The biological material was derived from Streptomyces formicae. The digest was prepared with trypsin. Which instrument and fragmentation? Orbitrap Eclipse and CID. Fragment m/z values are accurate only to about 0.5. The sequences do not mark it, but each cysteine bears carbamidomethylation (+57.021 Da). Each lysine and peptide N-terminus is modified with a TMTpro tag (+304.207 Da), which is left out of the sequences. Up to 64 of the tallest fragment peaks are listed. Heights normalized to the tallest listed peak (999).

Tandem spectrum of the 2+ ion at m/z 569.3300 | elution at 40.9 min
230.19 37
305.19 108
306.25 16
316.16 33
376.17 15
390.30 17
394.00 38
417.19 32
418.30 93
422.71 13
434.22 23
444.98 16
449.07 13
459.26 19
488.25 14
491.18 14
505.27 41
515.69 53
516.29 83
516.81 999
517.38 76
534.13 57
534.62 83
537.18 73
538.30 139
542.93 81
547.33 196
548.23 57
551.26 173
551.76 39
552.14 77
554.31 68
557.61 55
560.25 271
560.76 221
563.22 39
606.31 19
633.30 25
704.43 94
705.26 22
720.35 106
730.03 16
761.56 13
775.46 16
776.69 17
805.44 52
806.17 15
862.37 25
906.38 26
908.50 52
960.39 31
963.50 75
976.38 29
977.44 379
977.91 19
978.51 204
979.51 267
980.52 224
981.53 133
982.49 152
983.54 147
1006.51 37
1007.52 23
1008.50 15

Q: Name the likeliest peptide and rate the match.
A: LNTATGTR
Probability correct: 99%

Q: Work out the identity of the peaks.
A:
ion	m/z
y3-NH3	316.16
y4-NH3	417.19
b1	418.30
y4	434.22
y5	505.27
p-H2O(2+)	560.25
b3	633.30
b4	704.43
b4 iso1	705.26
y7	720.35
b5	805.44
b6	862.37
b7	963.50

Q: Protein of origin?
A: Malonyl CoA-acyl carrier protein transacylase (KY5_7334, A0A291QLB3), residues 2226 to 2233.

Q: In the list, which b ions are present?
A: b1, b3, b4, b5, b6 and b7.

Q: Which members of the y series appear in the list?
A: y4, y5 and y7.

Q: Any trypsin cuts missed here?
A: None present.